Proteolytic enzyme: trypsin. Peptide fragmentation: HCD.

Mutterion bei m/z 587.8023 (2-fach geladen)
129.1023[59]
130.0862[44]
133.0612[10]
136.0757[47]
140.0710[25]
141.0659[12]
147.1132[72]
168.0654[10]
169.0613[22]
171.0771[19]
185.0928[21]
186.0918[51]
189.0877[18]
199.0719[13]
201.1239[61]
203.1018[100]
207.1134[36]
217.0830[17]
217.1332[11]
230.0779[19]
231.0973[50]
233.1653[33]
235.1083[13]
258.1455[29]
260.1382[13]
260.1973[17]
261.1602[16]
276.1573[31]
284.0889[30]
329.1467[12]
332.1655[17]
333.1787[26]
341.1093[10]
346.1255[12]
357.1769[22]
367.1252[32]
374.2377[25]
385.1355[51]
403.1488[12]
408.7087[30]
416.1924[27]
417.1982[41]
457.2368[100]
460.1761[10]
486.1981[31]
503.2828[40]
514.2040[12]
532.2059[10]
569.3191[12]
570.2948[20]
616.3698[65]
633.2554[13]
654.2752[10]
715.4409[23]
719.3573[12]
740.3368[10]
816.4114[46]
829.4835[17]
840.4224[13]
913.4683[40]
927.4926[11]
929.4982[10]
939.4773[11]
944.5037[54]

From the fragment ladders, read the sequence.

At charge 2+, a precursor m/z of 587.8023 gives a neutral mass of 1173.590 Da.

From a start of water plus a proton (19.018), the y ions read from the C-terminal end:
y1 147.1132: +128.0954 = K
y2 260.1973: +113.0841 = L/I
y3 374.2377: +114.0404 = N
y4 503.2828: +129.0451 = E
y5 616.3698: +113.0870 = L/I
y6 715.4409: +99.0711 = V
y7 829.4835: +114.0426 = N
y8 944.5037: +115.0202 = D
Last y ion to MH+: 230.09 = a gap that may be E + T, or M + V (this step gives no order)

The b-ion series, read from the N-terminus, with a start of 1.007 (one proton):
b2 231.0973: +230.0900 = a gap that may be E + T, or M + V (this step gives no order)
b3 346.1255: +115.0282 = D
b4 460.1761: +114.0506 = N

These singly charged ions give only part of the sequence: <230.0900>DNVLENLK. I and L are not distinguished.

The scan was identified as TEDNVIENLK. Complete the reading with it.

Gap 230.0900 -> TE (230.090)
Calculated mass 1173.588 Da; observed 1173.590 Da.

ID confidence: firm
Fragment annotation:
129.10 y1-18
130.09 y1-17
147.11 y1
203.10 a2
231.10 b2
260.20 y2
329.15 int DNV
346.13 b3
357.18 int IEN
374.24 y3
460.18 b4
503.28 y4
616.37 y5
715.44 y6
829.48 y7
927.49 y8-17
944.50 y8